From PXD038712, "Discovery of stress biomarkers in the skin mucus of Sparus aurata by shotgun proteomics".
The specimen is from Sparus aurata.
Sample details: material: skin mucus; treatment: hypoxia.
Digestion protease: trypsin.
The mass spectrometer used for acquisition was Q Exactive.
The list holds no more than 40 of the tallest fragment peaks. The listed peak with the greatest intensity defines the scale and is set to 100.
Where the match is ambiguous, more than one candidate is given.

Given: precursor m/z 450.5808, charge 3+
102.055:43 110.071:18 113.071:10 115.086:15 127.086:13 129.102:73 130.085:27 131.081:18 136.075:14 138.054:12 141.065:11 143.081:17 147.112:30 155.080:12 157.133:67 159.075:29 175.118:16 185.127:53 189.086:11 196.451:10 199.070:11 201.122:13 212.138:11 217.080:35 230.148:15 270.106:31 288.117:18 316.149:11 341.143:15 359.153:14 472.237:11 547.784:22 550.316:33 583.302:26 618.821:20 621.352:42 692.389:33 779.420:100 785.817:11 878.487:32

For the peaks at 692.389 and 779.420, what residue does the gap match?
A residue mass of 87.032, that of serine (S), matches the observed gap of 87.031.

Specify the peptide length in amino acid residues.
14 residues in total.

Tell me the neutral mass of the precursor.
A neutral mass of 1348.721 Da follows from (m/z − 1.00728) × 3.

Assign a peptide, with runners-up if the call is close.
LAASEVSAASSTKK
Confidence: 0.99

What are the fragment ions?
imm E (102.055), int(AA-CO) (115.086), y1-H2O (129.102), y1-NH3 (130.085), int(AS-CO) (131.081), int(AS-H2O) (141.065), int(AA) (143.081), y1 (147.112), a2 (157.133), int(AS) (159.075), b2 (185.127), int(ST) (189.086), int(SE-H2O) (199.070), int(TK-H2O) (212.138), int(SE) (217.080), int(TK) (230.148), int(ASE-H2O) (270.106), int(ASE) (288.117), int(SEV) (316.149), int(AASE) (359.153), b5 (472.237), y11++ (547.784), y5 (550.316), y12++ (583.302), y13++ (618.821), y6 (621.352), y7 (692.389), y8 (779.420), y9 (878.487)

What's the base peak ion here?
m/z 779.420 is y8: the last 8 residues (SAASSTKK), charge 1+.